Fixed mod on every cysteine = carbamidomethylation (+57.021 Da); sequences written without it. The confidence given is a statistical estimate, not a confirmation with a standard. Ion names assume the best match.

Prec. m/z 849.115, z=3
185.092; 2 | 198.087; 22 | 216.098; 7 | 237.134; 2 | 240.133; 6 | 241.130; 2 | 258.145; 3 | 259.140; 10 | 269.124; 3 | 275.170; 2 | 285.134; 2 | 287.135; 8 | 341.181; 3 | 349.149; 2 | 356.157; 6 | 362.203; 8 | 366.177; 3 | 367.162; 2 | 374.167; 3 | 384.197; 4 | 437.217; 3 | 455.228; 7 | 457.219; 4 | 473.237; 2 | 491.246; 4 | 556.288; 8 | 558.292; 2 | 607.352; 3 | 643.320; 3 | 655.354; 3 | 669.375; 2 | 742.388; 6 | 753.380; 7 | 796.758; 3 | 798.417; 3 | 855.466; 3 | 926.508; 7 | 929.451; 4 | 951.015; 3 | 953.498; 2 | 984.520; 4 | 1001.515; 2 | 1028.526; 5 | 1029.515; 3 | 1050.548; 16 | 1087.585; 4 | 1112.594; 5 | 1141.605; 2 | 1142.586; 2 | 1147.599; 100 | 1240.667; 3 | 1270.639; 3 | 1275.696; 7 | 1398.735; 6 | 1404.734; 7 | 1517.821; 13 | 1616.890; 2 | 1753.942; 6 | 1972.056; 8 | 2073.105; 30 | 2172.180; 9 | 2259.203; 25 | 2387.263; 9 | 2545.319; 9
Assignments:
275.170 → y2 +QK
362.203 → y3 +S
491.246 → y4 +E
753.380 → y6 +YV
953.498 → y8 +TV
1050.548 → y9 +P
1147.599 → y10 +P
1275.696 → y11 +K
1404.734 → y12 +E
1517.821 → y13 +I
1616.890 → y14 +V
1753.942 → y15 +H
951.015 → y16 2+ +F
1972.056 → y17 +A
2073.105 → y18 +T
2172.180 → y19 +V
2259.203 → y20 +S
2387.263 → y22 +GA
216.098 → b3 +GTG
287.135 → b4 +A
374.167 → b5 +S
473.237 → b6 +V
929.451 → b10
1028.526 → b11 +V
1141.605 → b12 +I
1270.639 → b13 +E
1398.735 → b14 +K
258.145 → y2-NH3
198.087 → b3-H2O
269.124 → b4-H2O
356.157 → b5-H2O
455.228 → b6-H2O
259.140 → a4
2545.319 → parent
237.134 → int(HV)
285.134 → int(FH)
457.219 → int(TAFH)
558.292 → int(PPTVY)
Potential peptides:
1) GTGASVTAFHVIEKPPTVYVESQK	0.99
Formula: C115H181N29O36
Explained intensity: 81%
Neutral mass: 2544.323 Da

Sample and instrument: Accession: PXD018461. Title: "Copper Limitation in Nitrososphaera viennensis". This one is from Nitrososphaera viennensis EN76. The sample: strain: EN76; material: cells; treatment: copper limitation (TETA chelator); time: 13 days; extract: TRIzol protein extract. The protein sample was treated with trypsin for digestion. Spectra from Q Exactive Plus. Where isotope peaks gave a fragment's charge, it was converted to its singly charged m/z.